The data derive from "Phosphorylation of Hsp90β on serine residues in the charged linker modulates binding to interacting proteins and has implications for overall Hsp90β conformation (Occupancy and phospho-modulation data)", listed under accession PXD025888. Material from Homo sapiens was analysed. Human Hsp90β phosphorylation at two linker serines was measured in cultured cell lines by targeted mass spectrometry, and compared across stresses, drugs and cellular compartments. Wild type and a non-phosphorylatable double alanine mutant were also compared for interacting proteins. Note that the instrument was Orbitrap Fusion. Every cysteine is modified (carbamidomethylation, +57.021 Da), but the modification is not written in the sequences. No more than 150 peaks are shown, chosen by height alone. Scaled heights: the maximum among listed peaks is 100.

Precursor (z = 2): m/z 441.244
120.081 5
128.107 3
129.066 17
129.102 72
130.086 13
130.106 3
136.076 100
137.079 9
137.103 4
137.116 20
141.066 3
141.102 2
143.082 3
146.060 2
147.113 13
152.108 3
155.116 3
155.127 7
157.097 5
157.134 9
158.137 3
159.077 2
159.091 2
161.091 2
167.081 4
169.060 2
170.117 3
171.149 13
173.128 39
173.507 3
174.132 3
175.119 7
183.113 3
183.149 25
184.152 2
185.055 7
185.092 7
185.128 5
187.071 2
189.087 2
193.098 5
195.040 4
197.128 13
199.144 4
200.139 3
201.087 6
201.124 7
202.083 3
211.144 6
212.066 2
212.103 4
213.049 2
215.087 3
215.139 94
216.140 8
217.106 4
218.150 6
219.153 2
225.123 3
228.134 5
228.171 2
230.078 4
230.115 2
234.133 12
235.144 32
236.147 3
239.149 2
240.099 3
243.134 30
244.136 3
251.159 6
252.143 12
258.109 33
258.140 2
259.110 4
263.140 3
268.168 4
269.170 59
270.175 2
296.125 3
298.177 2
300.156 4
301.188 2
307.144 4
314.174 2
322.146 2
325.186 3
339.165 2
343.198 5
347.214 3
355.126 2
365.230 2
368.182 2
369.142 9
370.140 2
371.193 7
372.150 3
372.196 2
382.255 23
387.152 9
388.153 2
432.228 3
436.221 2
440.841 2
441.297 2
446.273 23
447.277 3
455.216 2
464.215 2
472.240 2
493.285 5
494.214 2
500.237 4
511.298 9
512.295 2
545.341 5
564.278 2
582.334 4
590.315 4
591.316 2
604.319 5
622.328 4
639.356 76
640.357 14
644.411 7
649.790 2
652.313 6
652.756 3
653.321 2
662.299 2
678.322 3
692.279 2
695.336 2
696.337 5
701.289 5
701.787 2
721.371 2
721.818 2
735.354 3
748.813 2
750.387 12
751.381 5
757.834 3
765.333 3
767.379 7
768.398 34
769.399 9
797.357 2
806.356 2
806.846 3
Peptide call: LEGAEINK(+8), 0.99
Modified residues: a heavy SILAC label on K8 | Cleavages seen: 7 of 7 | Measured neutral mass: 880.473 Da
Interpreted peaks: 155.127 is y1; 269.170 is y2; 382.255 is y3; 511.298 is y4; 582.334 is y5; 639.356 is y6; 768.398 is y7; 243.134 is b2; 300.156 is b3; 371.193 is b4; 500.237 is b5; 137.116 is y1-H2O; 251.159 is y2-H2O; 252.143 is y2-NH3; 365.230 is y3-NH3; 493.285 is y4-H2O; 622.328 is y6-NH3; 750.387 is y7-H2O; 225.123 is b2-H2O; 215.139 is a2; 343.198 is a4; 472.240 is a5; 240.099 is internal-EGA-H2O; 258.109 is internal-EGA; 314.174 is internal-AEI; 387.152 is internal-EGAE; 216.140 is a2 iso1; 244.136 is b2 iso1; 259.110 is internal-EGA iso1; 270.175 is y2 iso1; 372.196 is b4 iso1; 388.153 is internal-EGAE iso1; 512.295 is y4 iso1; 640.357 is y6 iso1; 751.381 is y7-H2O iso1; 769.399 is y7 iso1